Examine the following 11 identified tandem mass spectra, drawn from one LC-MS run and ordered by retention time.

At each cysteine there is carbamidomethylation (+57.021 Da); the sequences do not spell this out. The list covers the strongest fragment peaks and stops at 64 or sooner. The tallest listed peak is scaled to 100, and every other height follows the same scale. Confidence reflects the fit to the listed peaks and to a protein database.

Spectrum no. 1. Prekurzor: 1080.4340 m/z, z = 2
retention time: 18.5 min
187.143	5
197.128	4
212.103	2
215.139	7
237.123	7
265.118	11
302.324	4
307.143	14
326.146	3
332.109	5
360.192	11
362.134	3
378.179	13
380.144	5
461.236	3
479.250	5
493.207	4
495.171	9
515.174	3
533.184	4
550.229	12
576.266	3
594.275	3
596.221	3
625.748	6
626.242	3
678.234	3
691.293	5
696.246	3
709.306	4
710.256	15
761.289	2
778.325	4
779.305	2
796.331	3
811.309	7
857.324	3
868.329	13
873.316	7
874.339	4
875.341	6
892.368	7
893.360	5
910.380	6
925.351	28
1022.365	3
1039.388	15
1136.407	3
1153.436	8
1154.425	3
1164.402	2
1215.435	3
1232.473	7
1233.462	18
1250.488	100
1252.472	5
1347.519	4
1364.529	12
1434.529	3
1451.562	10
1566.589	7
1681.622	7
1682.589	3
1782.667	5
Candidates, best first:
1. LTYTDDSNPNNGGTCGDACK	99%
Formula: C84H130N26O37S2; Mass error: +0.1 ppm; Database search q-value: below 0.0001
Explained peaks: 307.143 [y2], 378.179 [y3], 493.207 [y4], 550.229 [y5], 710.256 [y6], 811.309 [y7], 868.329 [y8], 925.351 [y9], 1039.388 [y10], 1153.436 [y11], 1250.488 [y12], 625.748 [y12++], 1364.529 [y13], 1451.562 [y14], 1566.589 [y15], 1681.622 [y16], 215.139 [b2], 479.250 [b4], 594.275 [b5], 709.306 [b6], 796.331 [b7], 910.380 [b8], 1022.365 [y10-NH3], 1136.407 [y11-NH3], 1232.473 [y12-H2O], 1233.462 [y12-NH3], 1347.519 [y13-NH3], 1434.529 [y14-NH3], 197.128 [b2-H2O], 360.192 [b3-H2O], 461.236 [b4-H2O], 576.266 [b5-H2O], 691.293 [b6-H2O], 778.325 [b7-H2O], 892.368 [b8-H2O], 893.360 [b8-NH3], 187.143 [a2], 212.103 [NP internal], 237.123 [TY-CO internal], 265.118 [TY internal], 326.146 [NPN internal], 332.109 [TDD internal], 362.134 [YTD-H2O internal], 380.144 [YTD internal], 495.171 [YTDD internal]

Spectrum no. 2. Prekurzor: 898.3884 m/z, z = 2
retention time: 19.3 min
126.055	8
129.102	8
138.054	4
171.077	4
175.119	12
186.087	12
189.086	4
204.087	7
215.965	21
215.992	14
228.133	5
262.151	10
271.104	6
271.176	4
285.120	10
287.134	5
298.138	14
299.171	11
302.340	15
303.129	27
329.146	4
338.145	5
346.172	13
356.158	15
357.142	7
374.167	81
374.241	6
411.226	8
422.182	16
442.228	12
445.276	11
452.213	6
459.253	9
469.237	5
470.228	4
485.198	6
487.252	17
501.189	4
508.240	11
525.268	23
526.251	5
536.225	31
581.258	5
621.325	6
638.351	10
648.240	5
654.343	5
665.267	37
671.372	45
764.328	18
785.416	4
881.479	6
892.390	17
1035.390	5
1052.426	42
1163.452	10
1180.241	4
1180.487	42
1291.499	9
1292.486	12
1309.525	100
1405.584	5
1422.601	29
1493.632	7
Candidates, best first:
1. STNAIEQCQVENCSR	99%
Formula: C68H114N24O29S2; Mass error: -0.1 ppm; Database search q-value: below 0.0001
Explained peaks: 175.119 [y1], 262.151 [y2], 422.182 [y3], 536.225 [y4], 665.267 [y5], 764.328 [y6], 892.390 [y7], 1052.426 [y8], 1180.487 [y9], 1309.525 [y10], 1422.601 [y11], 1493.632 [y12], 189.086 [b2], 303.129 [b3], 374.167 [b4], 487.252 [b5], 648.240 [y5-NH3], 1035.390 [y8-NH3], 1163.452 [y9-NH3], 1292.486 [y10-NH3], 1405.584 [y11-NH3], 171.077 [b2-H2O], 285.120 [b3-H2O], 356.158 [b4-H2O], 357.142 [b4-NH3], 469.237 [b5-H2O], 470.228 [b5-NH3], 346.172 [a4], 459.253 [a5], 186.087 [NA internal], 228.133 [QV internal], 287.134 [TNA internal], 299.171 [NAI internal], 442.228 [AIEQ internal]

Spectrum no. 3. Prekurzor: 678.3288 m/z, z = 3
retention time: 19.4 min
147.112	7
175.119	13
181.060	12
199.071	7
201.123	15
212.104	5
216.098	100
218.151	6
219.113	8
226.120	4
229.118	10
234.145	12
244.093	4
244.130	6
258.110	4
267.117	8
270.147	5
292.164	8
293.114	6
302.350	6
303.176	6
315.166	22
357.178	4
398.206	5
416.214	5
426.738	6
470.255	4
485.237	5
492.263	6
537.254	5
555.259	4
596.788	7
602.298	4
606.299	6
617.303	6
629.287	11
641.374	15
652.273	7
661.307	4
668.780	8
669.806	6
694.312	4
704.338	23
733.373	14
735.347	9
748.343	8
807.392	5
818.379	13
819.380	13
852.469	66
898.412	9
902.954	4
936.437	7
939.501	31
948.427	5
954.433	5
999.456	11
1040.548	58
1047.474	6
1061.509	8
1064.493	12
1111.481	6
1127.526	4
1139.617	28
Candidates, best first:
1. VEYHTDEIGQKPVSTDSK	90%
Formula: C87H137N23O33; Mass error: -5.1 ppm; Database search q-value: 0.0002
Explained peaks: 147.112 [y1], 234.145 [y2], 537.254 [y5], 733.373 [y7], 902.954 [y16++], 602.298 [y16+++], 229.118 [b2], 201.123 [a2]
Likely co-fragmented peptide: SQVTSPNPQLQR (2+, m/z 677.86): 175.119 [y1], 216.098 [b2], 303.176 [y2], 315.166 [b3], 416.214 [b4], 641.374 [y5], 852.469 [y7], 939.501 [y8], 1040.548 [y9], 1139.617 [y10]

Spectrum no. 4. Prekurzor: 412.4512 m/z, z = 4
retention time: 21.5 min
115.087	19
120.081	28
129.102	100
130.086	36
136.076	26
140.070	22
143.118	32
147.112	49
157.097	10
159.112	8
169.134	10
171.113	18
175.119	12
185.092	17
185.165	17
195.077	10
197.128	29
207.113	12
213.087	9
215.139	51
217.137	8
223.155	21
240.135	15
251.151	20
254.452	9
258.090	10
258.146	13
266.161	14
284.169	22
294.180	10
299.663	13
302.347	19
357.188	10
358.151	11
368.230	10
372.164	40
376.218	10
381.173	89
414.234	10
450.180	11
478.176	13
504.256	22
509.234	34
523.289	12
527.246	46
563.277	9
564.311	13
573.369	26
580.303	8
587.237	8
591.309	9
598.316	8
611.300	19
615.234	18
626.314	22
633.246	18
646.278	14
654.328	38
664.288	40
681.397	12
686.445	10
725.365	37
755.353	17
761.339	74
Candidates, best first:
1. ETEKGVEIPCGYHK	90%
Formula: C71H111N19O24S; Mass error: -0.8 ppm; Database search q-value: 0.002
Explained peaks: 147.112 [y1], 284.169 [y2], 504.256 [y4], 664.288 [y5], 761.339 [y6], 381.173 [y6++], 254.452 [y6+++], 129.102 [y1-H2O], 130.086 [y1-NH3], 266.161 [y2-H2O], 213.087 [b2-H2O], 527.246 [b5-H2O], 626.314 [b6-H2O], 755.353 [b7-H2O], 358.151 [GYH internal], 414.234 [EKGV internal], 478.176 [PCGY internal], 615.234 [PCGYH internal], 136.076 [immonium Y]
Likely co-fragmented peptide: VAMFTQK (2+, m/z 412.72): 171.113 [b2], 376.218 [y3], 523.289 [y4], 654.328 [y5], 725.365 [y6]

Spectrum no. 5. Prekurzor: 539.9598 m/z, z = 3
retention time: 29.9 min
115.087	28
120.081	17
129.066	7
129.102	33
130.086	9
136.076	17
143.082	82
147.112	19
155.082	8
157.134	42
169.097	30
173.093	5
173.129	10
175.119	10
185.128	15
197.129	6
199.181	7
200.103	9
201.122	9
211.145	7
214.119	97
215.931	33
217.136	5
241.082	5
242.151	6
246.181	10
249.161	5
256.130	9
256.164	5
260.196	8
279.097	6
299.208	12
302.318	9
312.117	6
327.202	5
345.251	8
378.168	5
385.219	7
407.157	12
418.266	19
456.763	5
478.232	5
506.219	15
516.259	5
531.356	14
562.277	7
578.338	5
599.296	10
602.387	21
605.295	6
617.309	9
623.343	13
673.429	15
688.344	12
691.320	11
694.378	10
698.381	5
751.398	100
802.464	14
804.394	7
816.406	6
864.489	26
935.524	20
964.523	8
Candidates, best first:
1. KQQMTAQEAAISALK	99%
Formula: C68H120N20O23S; Mass error: +1.2 ppm; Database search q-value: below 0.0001
Explained peaks: 147.112 [y1], 260.196 [y2], 418.266 [y4], 531.356 [y5], 602.387 [y6], 673.429 [y7], 802.464 [y8], 385.219 [b3], 516.259 [b4], 617.309 [b5], 688.344 [b6], 816.406 [b7], 129.102 [y1-H2O], 130.086 [y1-NH3], 201.122 [y4-NH3++], 456.763 [y9-H2O++], 120.081 [b2-H2O++], 599.296 [b5-H2O]

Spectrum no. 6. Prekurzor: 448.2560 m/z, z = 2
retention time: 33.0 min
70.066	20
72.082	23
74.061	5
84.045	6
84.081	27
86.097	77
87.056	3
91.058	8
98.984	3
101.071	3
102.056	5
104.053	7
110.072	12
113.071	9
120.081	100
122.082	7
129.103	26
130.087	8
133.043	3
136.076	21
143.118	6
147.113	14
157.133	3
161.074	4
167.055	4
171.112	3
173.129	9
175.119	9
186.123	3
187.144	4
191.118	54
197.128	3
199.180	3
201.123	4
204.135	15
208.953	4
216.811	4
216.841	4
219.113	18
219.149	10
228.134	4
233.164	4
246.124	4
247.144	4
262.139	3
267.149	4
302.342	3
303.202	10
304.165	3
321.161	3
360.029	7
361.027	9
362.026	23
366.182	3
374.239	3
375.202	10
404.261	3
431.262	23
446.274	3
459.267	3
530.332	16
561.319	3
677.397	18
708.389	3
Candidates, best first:
1. AFFVGAVGK	99%
Formula: C44H66N10O10; Mass error: +1.2 ppm; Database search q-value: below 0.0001
Explained peaks: 147.113 [y1], 204.135 [y2], 303.202 [y3], 374.239 [y4], 431.262 [y5], 530.332 [y6], 677.397 [y7], 219.113 [b2], 366.182 [b3], 129.103 [y1-H2O], 130.087 [y1-NH3], 186.123 [y2-H2O], 191.118 [a2], 143.118 [AV-CO internal], 171.112 [AV internal], 219.149 [FV-CO internal], 228.134 [VGA internal], 247.144 [FV internal], 304.165 [FVG internal], 375.202 [FVGA internal], 72.082 [immonium V], 84.081 [immonium K-NH3], 120.081 [immonium F]

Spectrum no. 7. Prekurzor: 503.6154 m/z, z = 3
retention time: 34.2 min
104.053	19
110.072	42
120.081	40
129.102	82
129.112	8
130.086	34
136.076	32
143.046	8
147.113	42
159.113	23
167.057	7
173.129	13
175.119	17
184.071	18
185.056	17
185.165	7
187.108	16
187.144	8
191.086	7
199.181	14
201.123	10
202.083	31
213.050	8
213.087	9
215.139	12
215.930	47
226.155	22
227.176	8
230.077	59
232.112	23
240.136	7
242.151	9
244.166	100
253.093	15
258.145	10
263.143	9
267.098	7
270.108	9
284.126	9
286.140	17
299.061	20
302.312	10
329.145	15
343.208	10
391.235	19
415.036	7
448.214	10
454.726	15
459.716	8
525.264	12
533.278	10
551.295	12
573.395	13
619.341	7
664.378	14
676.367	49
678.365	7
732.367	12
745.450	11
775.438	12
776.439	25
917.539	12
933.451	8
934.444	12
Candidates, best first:
1. HDEKPDTILLSIK	90%
Formula: C67H113N17O22; Mass error: -0.2 ppm; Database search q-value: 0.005
Explained peaks: 147.113 [y1], 573.395 [y5], 253.093 [b2], 525.264 [b9++], 129.102 [y1-H2O], 130.086 [y1-NH3], 459.716 [b8-H2O++], 110.072 [immonium H]

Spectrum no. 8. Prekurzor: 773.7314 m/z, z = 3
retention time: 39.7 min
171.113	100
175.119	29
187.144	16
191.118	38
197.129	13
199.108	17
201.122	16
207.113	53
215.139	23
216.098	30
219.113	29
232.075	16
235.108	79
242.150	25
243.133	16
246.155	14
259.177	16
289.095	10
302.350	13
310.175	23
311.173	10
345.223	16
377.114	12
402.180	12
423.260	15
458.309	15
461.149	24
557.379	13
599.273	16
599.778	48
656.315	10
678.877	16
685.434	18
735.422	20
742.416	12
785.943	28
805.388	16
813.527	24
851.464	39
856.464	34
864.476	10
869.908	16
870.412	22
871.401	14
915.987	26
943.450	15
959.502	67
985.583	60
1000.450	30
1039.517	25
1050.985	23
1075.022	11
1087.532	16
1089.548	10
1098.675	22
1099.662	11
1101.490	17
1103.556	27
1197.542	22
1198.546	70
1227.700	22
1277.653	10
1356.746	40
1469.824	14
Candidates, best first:
1. LGACSEMTIEEIGDKQVIVAR	99%
Formula: C97H167N27O34S2; Mass error: +4.9 ppm; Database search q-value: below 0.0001
Explained peaks: 175.119 [y1], 246.155 [y2], 345.223 [y3], 458.309 [y4], 557.379 [y5], 685.434 [y6], 813.527 [y7], 985.583 [y9], 1098.675 [y10], 1227.700 [y11], 1356.746 [y12], 678.877 [y12++], 1469.824 [y13], 735.422 [y13++], 785.943 [y14++], 851.464 [y15++], 915.987 [y16++], 959.502 [y17++], 1039.517 [y18++], 1075.022 [y19++], 1103.556 [y20++], 171.113 [b2], 242.150 [b3], 402.180 [b4], 187.144 [TI-CO internal], 197.129 [TI-H2O internal], 215.139 [TI internal], 232.075 [AC internal], 243.133 [IE internal], 289.095 [GAC internal], 377.114 [CSE internal]

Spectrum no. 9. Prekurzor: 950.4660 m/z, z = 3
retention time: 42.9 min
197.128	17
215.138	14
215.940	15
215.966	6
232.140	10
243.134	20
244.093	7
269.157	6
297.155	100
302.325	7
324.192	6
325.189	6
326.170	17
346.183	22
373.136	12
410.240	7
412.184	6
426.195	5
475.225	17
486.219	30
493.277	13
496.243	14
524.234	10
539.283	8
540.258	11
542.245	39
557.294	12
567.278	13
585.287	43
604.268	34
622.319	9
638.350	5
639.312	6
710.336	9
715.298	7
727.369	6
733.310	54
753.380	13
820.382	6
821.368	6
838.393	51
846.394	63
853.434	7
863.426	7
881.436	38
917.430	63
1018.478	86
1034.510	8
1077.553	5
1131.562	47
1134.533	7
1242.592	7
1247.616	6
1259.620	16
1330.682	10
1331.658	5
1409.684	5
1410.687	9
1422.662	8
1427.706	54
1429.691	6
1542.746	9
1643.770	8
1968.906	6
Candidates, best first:
1. ELVDGAPAQPVETDPAQLTALEEENGR	99%
Formula: C120H193N33O47; Mass error: +1.2 ppm; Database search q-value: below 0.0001
Explained peaks: 232.140 [y2], 346.183 [y3], 475.225 [y4], 604.268 [y5], 733.310 [y6], 846.394 [y7], 917.430 [y8], 1018.478 [y9], 1131.562 [y10], 1259.620 [y11], 1427.706 [y13], 1542.746 [y14], 243.134 [b2], 585.287 [b6], 753.380 [b8], 881.436 [b9], 1077.553 [b11], 1422.662 [b14], 715.298 [y6-H2O], 1242.592 [y11-NH3], 1410.687 [y13-NH3], 324.192 [b3-H2O], 496.243 [b5-H2O], 567.278 [b6-H2O], 863.426 [b9-H2O], 215.138 [a2], 557.294 [a6], 853.434 [a9], 197.128 [PV internal], 244.093 [EN internal], 297.155 [PAQ internal], 325.189 [QPV internal], 326.170 [PVE internal], 373.136 [EEN internal], 410.240 [PAQL internal], 412.184 [DPAQ internal], 493.277 [PAQPV internal], 542.245 [PVETD internal], 622.319 [PAQPVE internal]

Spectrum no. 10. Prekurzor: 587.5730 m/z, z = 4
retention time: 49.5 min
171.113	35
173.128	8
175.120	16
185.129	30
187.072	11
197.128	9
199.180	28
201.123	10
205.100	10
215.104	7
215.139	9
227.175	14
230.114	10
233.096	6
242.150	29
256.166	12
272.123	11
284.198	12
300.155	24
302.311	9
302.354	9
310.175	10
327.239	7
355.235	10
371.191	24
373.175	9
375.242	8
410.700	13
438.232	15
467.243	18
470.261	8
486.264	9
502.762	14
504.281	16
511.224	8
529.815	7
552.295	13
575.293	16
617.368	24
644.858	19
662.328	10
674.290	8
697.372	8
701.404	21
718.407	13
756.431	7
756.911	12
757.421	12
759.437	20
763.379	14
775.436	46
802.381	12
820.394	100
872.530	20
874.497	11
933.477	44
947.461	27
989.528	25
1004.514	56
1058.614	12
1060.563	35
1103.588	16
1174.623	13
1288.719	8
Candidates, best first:
1. KFVELTGVDALAVAIGTSHGAYK	99%
Formula: C107H171N27O32; Mass error: +1.9 ppm; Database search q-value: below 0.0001; Taxon: Giardia duodenalis
Explained peaks: 310.175 [y2], 438.232 [y4], 575.293 [y5], 662.328 [y6], 763.379 [y7], 820.394 [y8], 410.700 [y8++], 933.477 [y9], 467.243 [y9++], 1004.514 [y10], 502.762 [y10++], 1103.588 [y11], 552.295 [y11++], 1174.623 [y12], 375.242 [b3], 504.281 [b4], 617.368 [b5], 718.407 [b6], 775.436 [b7], 874.497 [b8], 989.528 [b9], 1060.563 [b10], 802.381 [y8-H2O], 486.264 [b4-H2O], 757.421 [b7-H2O], 171.113 [AV internal], 185.129 [AL internal], 187.072 [DA internal], 197.128 [LT-H2O internal], 215.104 [VD internal], 215.139 [LT internal], 242.150 [AVA internal], 256.166 [ALA internal], 272.123 [GVD internal], 284.198 [LAV internal], 300.155 [DAL internal], 355.235 [ALAV internal], 371.191 [DALA internal]

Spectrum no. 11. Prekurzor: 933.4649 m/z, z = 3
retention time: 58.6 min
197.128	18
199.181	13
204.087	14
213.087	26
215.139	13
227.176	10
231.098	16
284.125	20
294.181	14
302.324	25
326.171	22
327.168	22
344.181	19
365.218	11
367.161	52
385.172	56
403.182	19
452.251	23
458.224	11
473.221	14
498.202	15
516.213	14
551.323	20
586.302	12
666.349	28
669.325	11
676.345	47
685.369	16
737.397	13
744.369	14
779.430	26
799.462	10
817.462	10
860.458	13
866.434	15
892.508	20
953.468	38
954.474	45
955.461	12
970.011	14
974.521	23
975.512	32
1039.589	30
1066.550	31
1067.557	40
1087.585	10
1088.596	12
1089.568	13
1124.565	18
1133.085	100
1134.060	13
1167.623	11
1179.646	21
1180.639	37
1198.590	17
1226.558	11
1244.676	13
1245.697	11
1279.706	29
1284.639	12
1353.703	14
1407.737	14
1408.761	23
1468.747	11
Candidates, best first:
1. ETATMPTQLNDKDWQFIIDVSAFK	99%
Formula: C126H192N30O40S; Mass error: +3.4 ppm; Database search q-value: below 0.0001
Explained peaks: 294.181 [y2], 365.218 [y3], 452.251 [y4], 551.323 [y5], 666.349 [y6], 779.430 [y7], 892.508 [y8], 1039.589 [y9], 1167.623 [y10], 1353.703 [y11], 1468.747 [y12], 970.011 [y16++], 1133.085 [y19++], 1198.590 [y20++], 1284.639 [y22++], 231.098 [b2], 403.182 [b4], 1124.565 [y19-NH3++], 213.087 [b2-H2O], 284.125 [b3-H2O], 385.172 [b4-H2O], 516.213 [b5-H2O], 955.461 [b9-H2O], 327.168 [PTQ internal], 669.325 [PTQLND internal]

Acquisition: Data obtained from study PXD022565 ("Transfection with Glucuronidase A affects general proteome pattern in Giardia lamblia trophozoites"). Sample source (organism): Giardia duodenalis assemblage B. Conditions of this sample: strain: WBC6; material: trophozoites; genotype: wild type (untransfected); medium: modified TYI-S-33. The digesting enzyme was trypsin. Acquisition details: instrument Q Exactive HF, fragmentation HCD.